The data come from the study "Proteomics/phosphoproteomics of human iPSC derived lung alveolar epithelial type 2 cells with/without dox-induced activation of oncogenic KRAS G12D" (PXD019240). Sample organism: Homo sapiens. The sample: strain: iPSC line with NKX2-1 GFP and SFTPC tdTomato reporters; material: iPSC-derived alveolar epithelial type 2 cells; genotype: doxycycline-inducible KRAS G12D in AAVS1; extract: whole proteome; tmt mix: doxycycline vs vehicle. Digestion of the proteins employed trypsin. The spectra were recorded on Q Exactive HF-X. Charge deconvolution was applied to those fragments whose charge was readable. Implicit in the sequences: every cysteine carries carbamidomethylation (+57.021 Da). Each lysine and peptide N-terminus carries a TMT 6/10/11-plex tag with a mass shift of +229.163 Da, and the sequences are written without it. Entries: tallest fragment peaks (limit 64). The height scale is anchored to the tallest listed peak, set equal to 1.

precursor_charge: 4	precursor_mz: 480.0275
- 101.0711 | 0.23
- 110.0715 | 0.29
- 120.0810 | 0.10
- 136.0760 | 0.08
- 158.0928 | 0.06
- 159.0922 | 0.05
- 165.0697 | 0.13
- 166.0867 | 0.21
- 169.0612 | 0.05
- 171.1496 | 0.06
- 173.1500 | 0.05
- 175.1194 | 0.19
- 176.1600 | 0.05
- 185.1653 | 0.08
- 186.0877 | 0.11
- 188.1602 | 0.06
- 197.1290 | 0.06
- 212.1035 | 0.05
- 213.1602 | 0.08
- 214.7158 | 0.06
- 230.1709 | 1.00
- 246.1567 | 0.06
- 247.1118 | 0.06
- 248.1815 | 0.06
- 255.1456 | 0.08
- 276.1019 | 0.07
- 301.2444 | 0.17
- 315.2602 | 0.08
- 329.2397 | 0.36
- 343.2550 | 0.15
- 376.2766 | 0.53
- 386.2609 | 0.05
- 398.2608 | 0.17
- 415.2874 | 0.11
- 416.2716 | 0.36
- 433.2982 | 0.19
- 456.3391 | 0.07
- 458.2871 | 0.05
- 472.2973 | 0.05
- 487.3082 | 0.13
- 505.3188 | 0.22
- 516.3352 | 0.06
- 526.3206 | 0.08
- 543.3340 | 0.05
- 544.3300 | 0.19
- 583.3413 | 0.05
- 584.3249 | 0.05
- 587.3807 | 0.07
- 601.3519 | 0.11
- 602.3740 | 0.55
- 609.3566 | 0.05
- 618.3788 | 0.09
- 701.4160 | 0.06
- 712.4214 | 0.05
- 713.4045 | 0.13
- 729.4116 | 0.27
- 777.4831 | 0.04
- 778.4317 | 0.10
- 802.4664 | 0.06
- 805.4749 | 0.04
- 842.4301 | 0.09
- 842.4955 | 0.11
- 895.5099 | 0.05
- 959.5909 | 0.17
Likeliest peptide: VSQGQLVVM(+15.99)QPEK [confident]
Modifications: oxidation on M9; Molecular formula: C78[13C]8H147N19[15N]2O25S; Calculated mass: 1916.0807 Da; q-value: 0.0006; Measured neutral mass: 1916.081 Da; Residues the ladder does not order: V7-Q10
Matched peaks: intact tag = 230.17, y3 = 602.37, y1 = 376.28, b2 = 416.27, b1 = 329.24, b5 = 729.41, immonium Q = 101.07, y2 = 505.32, b3 = 544.33, b2-H2O = 398.26, a1 = 301.24, y4-NH3 = 713.40, y2-H2O = 487.31, b4 = 601.35, int. QG = 186.09, b6 = 842.50, int. LV-CO = 185.17, int. LV = 213.16, b3-H2O = 526.32, int. M(+15.99)Q = 276.10, int. VM(+15.99) = 247.11, int. QG-CO = 158.09, a5 = 701.42, a3 = 516.34, b4-NH3 = 584.32, b4-H2O = 583.34, y4-H2O = 712.42